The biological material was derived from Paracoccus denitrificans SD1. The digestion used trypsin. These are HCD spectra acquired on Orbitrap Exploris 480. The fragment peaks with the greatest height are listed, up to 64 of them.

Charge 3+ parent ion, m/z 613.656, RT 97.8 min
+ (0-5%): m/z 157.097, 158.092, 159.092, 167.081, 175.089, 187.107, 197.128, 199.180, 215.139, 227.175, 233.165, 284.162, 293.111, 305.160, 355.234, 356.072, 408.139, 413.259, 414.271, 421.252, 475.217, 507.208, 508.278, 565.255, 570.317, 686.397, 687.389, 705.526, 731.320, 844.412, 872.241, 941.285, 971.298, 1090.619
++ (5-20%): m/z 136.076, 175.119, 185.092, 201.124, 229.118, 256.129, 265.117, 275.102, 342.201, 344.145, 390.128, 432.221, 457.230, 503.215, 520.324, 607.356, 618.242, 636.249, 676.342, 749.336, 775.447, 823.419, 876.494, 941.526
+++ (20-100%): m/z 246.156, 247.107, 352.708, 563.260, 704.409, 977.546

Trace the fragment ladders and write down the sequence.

A neutral mass of 1837.946 Da follows from the precursor at m/z 613.656 with charge 3+.

Take water plus a proton (19.018) as the start and read the y series from the C-terminus:
y1 175.119: +156.101 = R
y3 421.252: +246.133 = perhaps F + V (order unknown)
y4 520.324: +99.072 = V
y5 607.356: +87.032 = S
y6 704.409: +97.053 = P
y7 775.447: +71.038 = A
y8 876.494: +101.047 = T
y9 977.546: +101.052 = T
y10 1090.619: +113.073 = L/I
Step from the last y ion to MH+: 748.33 = a stretch that the mass alone does not identify

From the N-terminus, the b series, with one proton (1.007) as its origin:
b2 293.111: +292.104 = perhaps E + Y (order unknown)
b3 408.139: +115.028 = D
b5 636.249: +228.110 = perhaps D + L/I, or E + V, or M + P (order unknown)
b6 749.336: +113.087 = L/I

From these steps alone: [gap 292.104]D[gap 228.110]LLTTAPSV[gap 246.133]R. Leu and Ile weigh the same, so both are written L.

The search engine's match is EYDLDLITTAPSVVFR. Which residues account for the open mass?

292.104 Da is EY, whose residues add up to 292.106.
228.110 Da is LD, whose residues add up to 228.111.
246.133 Da is VF, whose residues add up to 246.137.
Whole peptide: calculated 1837.946 Da, measured 1837.946.

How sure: very high
Peak identities:
175.119 → y1+
421.252 → y3+
520.324 → y4+
607.356 → y5+
704.409 → y6+
352.708 → y6++
775.447 → y7+
876.494 → y8+
977.546 → y9+
1090.619 → y10+
293.111 → b2+
408.139 → b3+
636.249 → b5+
749.336 → b6+
158.092 → y1-NH3+
305.160 → y2-NH3+
686.397 → y6-H2O+
687.389 → y6-NH3+
275.102 → b2-H2O+
390.128 → b3-H2O+
503.215 → b4-H2O+
618.242 → b5-H2O+
731.320 → b6-H2O+
844.412 → b7-H2O+
265.117 → a2+
157.097 → int(PS-CO)
167.081 → int(PS-H2O)
185.092 → int(PS)
187.107 → int(SV)
197.128 → int(IT-H2O)
199.180 → int(LI-CO)
201.124 → int(DL-CO)
215.139 → int(IT)
227.175 → int(LI)
229.118 → int(DL)
256.129 → int(APS)
284.162 → int(PSV)
342.201 → int(LDL)
344.145 → int(DLD)
457.230 → int(DLDL)
507.208 → int(YDLD)
136.076 → imm. Y